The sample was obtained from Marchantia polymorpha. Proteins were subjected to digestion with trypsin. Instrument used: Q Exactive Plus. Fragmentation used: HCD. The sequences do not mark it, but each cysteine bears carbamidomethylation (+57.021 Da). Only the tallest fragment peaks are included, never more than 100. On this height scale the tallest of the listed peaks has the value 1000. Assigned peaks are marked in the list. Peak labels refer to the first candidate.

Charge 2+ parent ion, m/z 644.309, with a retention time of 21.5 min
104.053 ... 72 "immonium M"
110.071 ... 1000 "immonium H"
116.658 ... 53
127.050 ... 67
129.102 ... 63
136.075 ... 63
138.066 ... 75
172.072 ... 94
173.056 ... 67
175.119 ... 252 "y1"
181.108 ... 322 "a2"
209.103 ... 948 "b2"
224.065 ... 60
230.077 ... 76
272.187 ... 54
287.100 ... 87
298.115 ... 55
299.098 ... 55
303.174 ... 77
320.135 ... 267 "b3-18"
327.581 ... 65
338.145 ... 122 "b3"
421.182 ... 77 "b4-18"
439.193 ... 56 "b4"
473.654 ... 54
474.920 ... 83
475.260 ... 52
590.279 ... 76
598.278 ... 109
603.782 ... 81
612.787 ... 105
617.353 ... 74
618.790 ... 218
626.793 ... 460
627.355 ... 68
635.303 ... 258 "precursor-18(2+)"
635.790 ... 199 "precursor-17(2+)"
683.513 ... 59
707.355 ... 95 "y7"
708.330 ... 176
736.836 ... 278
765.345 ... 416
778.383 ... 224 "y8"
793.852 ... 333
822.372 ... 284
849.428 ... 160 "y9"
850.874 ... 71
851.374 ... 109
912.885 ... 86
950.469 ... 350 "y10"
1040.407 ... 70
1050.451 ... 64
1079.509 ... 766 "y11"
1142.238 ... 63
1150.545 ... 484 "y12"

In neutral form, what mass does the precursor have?
1286.603 Da, i.e. (m/z − 1.00728) × 2.

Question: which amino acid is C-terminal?
It is arginine (R).

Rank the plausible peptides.
1. HAETAAAATMSAR, near certain

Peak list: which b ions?
b2, b3 and b4.